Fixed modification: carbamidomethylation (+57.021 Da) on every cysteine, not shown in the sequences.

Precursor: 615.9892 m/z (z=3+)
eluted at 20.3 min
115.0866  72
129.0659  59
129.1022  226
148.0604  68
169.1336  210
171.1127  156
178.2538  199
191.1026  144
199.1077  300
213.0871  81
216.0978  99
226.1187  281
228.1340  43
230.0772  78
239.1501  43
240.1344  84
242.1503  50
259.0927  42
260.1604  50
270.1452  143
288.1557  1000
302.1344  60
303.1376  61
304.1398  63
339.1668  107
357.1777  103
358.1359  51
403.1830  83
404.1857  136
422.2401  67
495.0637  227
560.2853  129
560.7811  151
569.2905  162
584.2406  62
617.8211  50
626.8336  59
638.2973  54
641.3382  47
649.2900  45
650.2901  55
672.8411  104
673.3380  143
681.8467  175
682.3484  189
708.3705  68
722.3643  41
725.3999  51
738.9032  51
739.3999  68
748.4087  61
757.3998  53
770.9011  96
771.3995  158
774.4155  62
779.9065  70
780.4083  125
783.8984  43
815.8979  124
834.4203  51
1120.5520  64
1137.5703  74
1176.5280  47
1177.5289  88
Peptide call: QKGGKPEPPAM[Oxidation]PQPVPTA
P(correct): 0.90
Modified residues: oxidation on M11 | Formula: C81H132N22O25S | Calculated monoisotopic mass: 1844.9455 Da | Precursor mass error: +0.2 ppm | Explained intensity: 57% | Cleavages seen: 6 of 17 | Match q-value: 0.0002 | From protein: Small ribosomal subunit protein uS3 (RPS3, P23396) | Observed mass: 1844.946 Da | Order not fixed by the main ion series: Q1-E7, P8-M11, P14-V15, T17-A18
Assignments: int PT-28 (171.1127); y2 (191.1026); int PT (199.1077); int PQ (226.1187); b2-18 (239.1501); b2-17 (240.1344); y3-18 (270.1452); y3 (288.1557); int PQPV (422.2401); b11-18^2 (560.2853); b11-17^2 (560.7811); b11^2 (569.2905); b12^2 (617.8211); int PPAM[Oxidation]PQ (638.2973); b13-18^2 (672.8411); b13-17^2 (673.3380); b13^2 (681.8467); b13^2 isotope (682.3484); b7-17 (708.3705); b7 (725.3999); b15-18^2 (770.9011); b15-17^2 (771.3995); b15^2 (779.9065); b15^2 isotope (780.4083); b11-17 (1120.5520); b11 (1137.5703)

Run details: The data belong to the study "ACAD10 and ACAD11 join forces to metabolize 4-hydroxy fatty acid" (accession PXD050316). This sample is of Homo sapiens origin. Experimental condition: material: cell lysate affinity pull-down; extract: anti-HA pull-down. Protease: Glu-C. The instrument in this experiment was Orbitrap Fusion Lumos; ions were fragmented by HCD.